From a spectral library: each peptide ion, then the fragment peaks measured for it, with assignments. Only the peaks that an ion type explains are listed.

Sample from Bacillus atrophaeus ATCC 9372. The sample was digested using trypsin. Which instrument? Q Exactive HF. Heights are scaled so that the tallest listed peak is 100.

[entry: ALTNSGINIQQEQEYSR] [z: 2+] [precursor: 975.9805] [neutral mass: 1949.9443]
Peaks
(157.13, 16) a2,
(175.12, 10) y1,
(185.13, 14) b2,
(202.08, 5) internal NS,
(216.10, 7) internal TN,
(259.10, 5) internal NSG,
(262.15, 21) y2,
(268.17, 5) b3-H2O,
(286.18, 5) b3,
(303.13, 7) internal TNS,
(372.19, 6) internal NSGI,
(382.21, 4) b4-H2O,
(425.21, 22) y3,
(487.25, 7) b5,
(526.26, 11) b6-H2O,
(527.25, 10) b6-NH3,
(544.27, 7) b6,
(554.25, 16) y4,
(629.36, 3) a7,
(639.34, 6) b7-H2O,
(640.33, 11) b7-NH3,
(657.36, 5) b7,
(682.31, 25) y5,
(753.39, 4) b8-H2O,
(754.37, 7) b8-NH3,
(771.40, 4) b8,
(811.35, 29) y6,
(867.45, 8) b9-NH3,
(921.40, 4) y7-H2O,
(922.39, 8) y7-NH3,
(939.42, 41) y7,
(1049.47, 11) y8-H2O,
(1050.45, 23) y8-NH3,
(1067.47, 77) y8,
(1180.56, 38) y9,
(1277.56, 9) y10-NH3,
(1294.60, 100) y10,
(1407.68, 18) y11,
(1464.70, 40) y12,
(1551.74, 24) y13
END
Confidence: almost certain, 99%

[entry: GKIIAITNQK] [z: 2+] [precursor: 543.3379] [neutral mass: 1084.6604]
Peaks
(84.08, 33) imm. K-NH3,
(86.10, 23) imm. L/I,
(129.10, 100) y1-H2O,
(130.09, 10) y1-NH3,
(147.11, 16) y1,
(169.10, 15) b2-NH3,
(186.12, 87) b2,
(281.20, 31) b3-H2O,
(298.21, 10) internal IIA,
(299.21, 34) b3,
(329.18, 12) y6-NH3^2,
(490.27, 16) y4,
(603.34, 14) y5,
(674.38, 54) y6,
(787.47, 51) y7,
(900.55, 30) y8
END
Confidence: almost certain, 99%

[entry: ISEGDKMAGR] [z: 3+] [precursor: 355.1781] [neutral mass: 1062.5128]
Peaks
(84.08, 9) imm. K-NH3,
(86.10, 100) imm. L/I,
(102.06, 3) imm. E,
(112.09, 2) imm. R-NH3,
(158.09, 3) y1-NH3,
(173.13, 3) a2,
(175.12, 19) y1,
(201.12, 2) b2,
(232.14, 3) y2,
(281.66, 4) y5^2,
(303.18, 14) y3,
(367.68, 11) y7^2,
(423.20, 6) y8-H2O^2,
(432.20, 4) y8^2,
(434.22, 15) y4,
(475.72, 16) y9^2,
(677.35, 2) y6,
(734.36, 10) y7
END
Confidence: almost certain, 99%

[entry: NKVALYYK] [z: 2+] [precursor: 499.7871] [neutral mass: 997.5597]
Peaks
(72.08, 14) imm. V,
(84.08, 45) imm. K-NH3,
(86.10, 17) imm. L/I,
(129.10, 100) y1-H2O,
(130.09, 20) y1-NH3,
(136.08, 39) imm. Y,
(147.11, 35) y1,
(198.12, 12) b4-H2O^2,
(225.13, 7) b2-H2O,
(226.12, 29) b2-NH3,
(243.14, 18) b2,
(284.20, 8) internal VAL,
(310.18, 26) y2,
(325.18, 14) b3-NH3,
(342.21, 15) b3,
(348.19, 13) internal ALY,
(418.23, 8) b7-NH3^2,
(442.76, 11) y7^2,
(473.24, 23) y3,
(491.27, 10) precursor-NH3^2,
(586.32, 9) y4,
(657.36, 42) y5,
(756.43, 47) y6
END
Confidence: almost certain, 99%